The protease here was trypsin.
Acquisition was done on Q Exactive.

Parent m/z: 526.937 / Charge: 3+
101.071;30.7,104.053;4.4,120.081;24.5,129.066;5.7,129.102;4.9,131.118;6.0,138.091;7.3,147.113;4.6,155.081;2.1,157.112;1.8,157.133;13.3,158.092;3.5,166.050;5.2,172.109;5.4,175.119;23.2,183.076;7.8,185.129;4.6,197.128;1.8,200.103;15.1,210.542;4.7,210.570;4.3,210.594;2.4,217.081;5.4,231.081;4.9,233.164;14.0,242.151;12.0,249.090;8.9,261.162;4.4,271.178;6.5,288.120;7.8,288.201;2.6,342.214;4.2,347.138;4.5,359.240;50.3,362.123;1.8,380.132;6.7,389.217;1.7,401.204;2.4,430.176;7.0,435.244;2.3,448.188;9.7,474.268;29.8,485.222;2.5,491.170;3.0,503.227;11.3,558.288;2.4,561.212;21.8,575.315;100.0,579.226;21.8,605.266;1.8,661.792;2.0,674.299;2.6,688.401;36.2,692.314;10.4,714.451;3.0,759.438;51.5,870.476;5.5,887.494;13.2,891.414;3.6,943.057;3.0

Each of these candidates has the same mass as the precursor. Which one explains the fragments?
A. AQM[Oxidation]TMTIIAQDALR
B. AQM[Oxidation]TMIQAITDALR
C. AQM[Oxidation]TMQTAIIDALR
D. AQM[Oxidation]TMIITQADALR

Option B: AQM[Oxidation]TMIQAITDALR.

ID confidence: near certain
Peak annotations: 175.119 is y1; 288.201 is y2; 359.240 is y3; 474.268 is y4; 575.315 is y5; 688.401 is y6; 759.438 is y7; 887.494 is y8; 200.103 is b2; 347.138 is b3; 448.188 is b4; 579.226 is b5; 692.314 is b6; 891.414 is b8; 158.092 is y1-NH3; 271.178 is y2-NH3; 342.214 is y3-NH3; 558.288 is y5-NH3; 870.476 is y8-NH3; 435.244 is y8-H2O 2+; 183.076 is b2-NH3; 430.176 is b4-H2O; 561.212 is b5-H2O; 674.299 is b6-H2O; 172.109 is a2; 157.133 is int AI-CO; 185.129 is int AI; 217.081 is int TD; 231.081 is int M[Oxidation]T-H2O; 242.151 is int IQ; 249.090 is int M[Oxidation]T; 288.120 is int TDA; 362.123 is int M[Oxidation]TM-H2O; 380.132 is int M[Oxidation]TM; 401.204 is int AITD; 101.071 is immonium Q; 104.053 is immonium M